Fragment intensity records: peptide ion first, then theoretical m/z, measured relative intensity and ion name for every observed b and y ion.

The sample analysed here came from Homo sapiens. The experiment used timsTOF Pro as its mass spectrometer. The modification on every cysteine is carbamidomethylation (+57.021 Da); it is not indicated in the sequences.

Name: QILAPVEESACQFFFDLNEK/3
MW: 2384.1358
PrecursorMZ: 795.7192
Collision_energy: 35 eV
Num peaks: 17
355.234 100 b3
383.193 63 y6^2+
390.198 86 y3
426.271 41 b4
618.309 67 y5
622.392 54 b6
674.306 91 y10^2+
751.435 64 b7
765.378 44 y6
912.446 82 y7
967.509 39 b9
980.443 67 y16^2+
1038.547 25 b10
1059.515 45 y8
1187.573 58 y9
1347.604 58 y10
1634.716 83 y13

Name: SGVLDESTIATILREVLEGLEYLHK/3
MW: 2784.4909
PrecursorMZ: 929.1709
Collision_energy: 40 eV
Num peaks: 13
244.129 63 b3
357.213 47 b4
472.240 100 b5
601.283 63 b6
859.467 19 y7
907.015 43 y15^2+
988.510 19 y8
999.075 96 y17^2+
1049.599 98 y18^2+
1093.115 57 y19^2+
1101.594 57 y9
1157.636 69 y20^2+
1215.150 52 y21^2+

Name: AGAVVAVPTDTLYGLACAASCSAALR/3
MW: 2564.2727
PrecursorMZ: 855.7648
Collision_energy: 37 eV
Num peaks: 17
299.171 49 b4
398.240 59 b5
430.277 70 y4
469.277 48 b6
517.309 54 y5
568.345 93 b7
569.261 90 y11^2+
625.803 53 y12^2+
677.340 22 y6
735.845 41 y14^2+
764.372 72 y7
835.409 29 y8
906.446 30 y9
982.520 41 b11
999.475 95 y19^2+
1066.477 100 y10
1137.514 25 y11

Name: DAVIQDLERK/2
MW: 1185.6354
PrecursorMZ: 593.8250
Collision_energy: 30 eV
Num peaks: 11
286.140 24 b3
303.214 17 y2
399.224 26 b4
432.257 22 y3
545.341 17 y4
642.309 14 b6
660.367 16 y5
755.393 22 b7
788.426 100 y6
901.510 46 y7
1000.579 2 y8

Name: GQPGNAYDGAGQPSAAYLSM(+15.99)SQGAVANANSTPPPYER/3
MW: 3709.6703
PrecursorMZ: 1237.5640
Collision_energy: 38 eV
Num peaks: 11
661.330 53 y5
758.383 75 y6
772.379 97 y15^2+
803.332 57 b8
931.390 100 b10
946.463 46 y8
953.442 65 y18^2+
988.412 62 b11
1116.470 54 b12
1213.523 72 b13
1300.555 55 b14

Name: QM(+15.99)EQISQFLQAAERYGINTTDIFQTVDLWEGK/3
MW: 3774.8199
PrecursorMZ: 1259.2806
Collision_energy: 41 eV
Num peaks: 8
333.177 81 y3
519.256 69 y4
533.202 100 b4
747.367 70 y6
947.483 48 y8
1228.608 90 y21^2+
1264.127 21 y22^2+
1551.769 69 y13

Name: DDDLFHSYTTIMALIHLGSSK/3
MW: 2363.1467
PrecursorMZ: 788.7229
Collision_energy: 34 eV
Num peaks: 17
346.088 40 b3
371.216 63 y7^2+
491.282 100 y5
585.339 56 y11^2+
606.241 90 b5
628.341 58 y6
654.791 66 b11^2+
720.311 57 b12^2+
741.425 50 y7
755.830 92 b13^2+
812.372 60 b14^2+
830.332 53 b7
854.509 9 y8
879.964 70 y16^2+
925.547 50 y9
953.498 56 y17^2+
1056.587 15 y10